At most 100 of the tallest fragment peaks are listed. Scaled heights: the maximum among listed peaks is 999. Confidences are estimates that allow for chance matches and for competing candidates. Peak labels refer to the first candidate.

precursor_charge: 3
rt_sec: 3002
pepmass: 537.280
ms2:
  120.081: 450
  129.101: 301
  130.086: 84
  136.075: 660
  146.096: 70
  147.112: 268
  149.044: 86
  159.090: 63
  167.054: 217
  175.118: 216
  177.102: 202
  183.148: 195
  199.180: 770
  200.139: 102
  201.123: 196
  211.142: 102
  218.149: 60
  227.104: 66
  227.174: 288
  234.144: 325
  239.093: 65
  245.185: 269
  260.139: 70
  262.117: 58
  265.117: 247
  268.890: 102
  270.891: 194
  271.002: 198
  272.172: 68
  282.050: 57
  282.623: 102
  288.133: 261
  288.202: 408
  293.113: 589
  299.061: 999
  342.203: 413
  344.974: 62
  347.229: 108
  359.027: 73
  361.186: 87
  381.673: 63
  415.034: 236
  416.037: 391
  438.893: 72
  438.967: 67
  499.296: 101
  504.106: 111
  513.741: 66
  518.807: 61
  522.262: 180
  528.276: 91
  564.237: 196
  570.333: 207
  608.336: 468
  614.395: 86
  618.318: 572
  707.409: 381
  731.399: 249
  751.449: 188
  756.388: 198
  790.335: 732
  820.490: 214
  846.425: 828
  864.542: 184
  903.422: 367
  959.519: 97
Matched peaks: 147.112 y1, 234.144 y2, 347.229 y3, 608.336 y5, 707.409 y6, 820.490 y7, 293.113 b2, 564.237 b4, 282.623 b4++, 790.335 b6, 903.422 b7, 129.101 y1-H2O, 130.086 y1-NH3, 265.117 a2, 342.203 int. ELV, 361.186 int. VNF, 120.081 immonium F, 136.075 immonium Y
Candidate: YERDPELVNFLSK
Confidence in the match: 99%
Other candidates: -
Mods: none; Elemental formula: C73H112N18O23; Monoisotopic mass: 1608.8148 Da; Matched intensity: 39%; Bond coverage: 8 of 12; Protein match: F-actin capping regulator BSP1 (BSP1, Q06604); Location: 4-16; Order not shown by the fragments: Y1-E2, R3-D4, P5-E6, N9-F10

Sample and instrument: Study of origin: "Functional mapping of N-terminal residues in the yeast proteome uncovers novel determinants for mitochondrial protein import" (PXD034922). The sample was sourced from Saccharomyces cerevisiae. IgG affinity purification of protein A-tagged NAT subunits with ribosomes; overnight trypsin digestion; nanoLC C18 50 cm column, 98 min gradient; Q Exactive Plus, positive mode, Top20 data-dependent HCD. The sample: strain: BY4741; material: cells; genotype: NAT3-protein A tagged; treatment: bait Nat3p (NatB); extract: IgG affinity purification of translating ribosomes (sel-TRAP). The sample was digested using trypsin. The technique used to fragment the peptides was HCD.